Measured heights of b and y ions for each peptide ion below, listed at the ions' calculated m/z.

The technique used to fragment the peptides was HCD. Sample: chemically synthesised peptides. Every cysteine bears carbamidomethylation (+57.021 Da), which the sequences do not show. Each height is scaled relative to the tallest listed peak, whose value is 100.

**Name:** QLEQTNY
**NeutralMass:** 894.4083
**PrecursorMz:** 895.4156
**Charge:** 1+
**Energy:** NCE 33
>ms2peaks
242.150 : 58 (b2) / 296.124 : 35 (y2) / 371.193 : 100 (b3) / 397.172 : 14 (y3) / 499.251 : 21 (b4) / 525.230 : 10 (y4) / 714.342 : 10 (b6)
END

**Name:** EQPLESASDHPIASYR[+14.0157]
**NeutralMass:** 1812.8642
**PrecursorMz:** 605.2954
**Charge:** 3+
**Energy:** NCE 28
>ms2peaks
258.108 : 12 (b2) / 360.706 : 8 (y6^2) / 429.235 : 4 (y7^2) / 439.230 : 2 (y3) / 510.267 : 3 (y4) / 530.265 : 4 (y9^2) / 565.783 : 6 (y10^2) / 609.299 : 26 (y11^2)
623.351 : 1 (y5) / 673.820 : 38 (y12^2) / 720.404 : 21 (y6) / 730.362 : 21 (y13^2) / 778.889 : 100 (y14^2) / 857.463 : 6 (y7) / 1059.522 : 5 (y9) / 1130.559 : 3 (y10)
1217.591 : 3 (y11) / 1346.634 : 1 (y12)
END

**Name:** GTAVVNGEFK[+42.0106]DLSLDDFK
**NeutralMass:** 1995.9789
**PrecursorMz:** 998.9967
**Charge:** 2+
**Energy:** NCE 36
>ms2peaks
147.113 : 42 (y1) / 159.076 : 14 (b2) / 230.114 : 72 (b3) / 294.181 : 93 (y2) / 329.182 : 98 (b4) / 409.208 : 44 (y3) / 524.235 : 49 (y4) / 637.319 : 49 (y5)
724.351 : 100 (y6) / 837.435 : 69 (y7) / 952.462 : 57 (y8) / 1122.568 : 38 (y9) / 1269.636 : 36 (y10) / 1455.700 : 15 (y12) / 1668.812 : 6 (y14)
END

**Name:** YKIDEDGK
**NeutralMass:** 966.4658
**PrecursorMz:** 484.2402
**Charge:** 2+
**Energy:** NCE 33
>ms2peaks
147.113 : 7 (y1) / 204.134 : 41 (y2) / 292.166 : 19 (b2) / 319.161 : 13 (y3) / 402.709 : 18 (y7^2) / 405.250 : 8 (b3) / 448.204 : 20 (y4) / 520.277 : 4 (b4)
563.231 : 37 (y5) / 676.315 : 100 (y6) / 764.346 : 4 (b6) / 804.410 : 17 (y7)
END

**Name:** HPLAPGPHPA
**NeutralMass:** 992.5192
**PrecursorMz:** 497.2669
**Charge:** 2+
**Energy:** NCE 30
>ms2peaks
187.108 : 100 (y2) / 235.119 : 35 (b2) / 404.217 : 20 (b8^2) / 419.240 : 14 (b4) / 428.737 : 41 (y9^2) / 573.314 : 24 (b6) / 575.294 : 46 (y6) / 646.331 : 32 (y7)
670.367 : 15 (b7) / 759.415 : 20 (y8) / 807.426 : 20 (b8) / 856.468 : 37 (y9)
END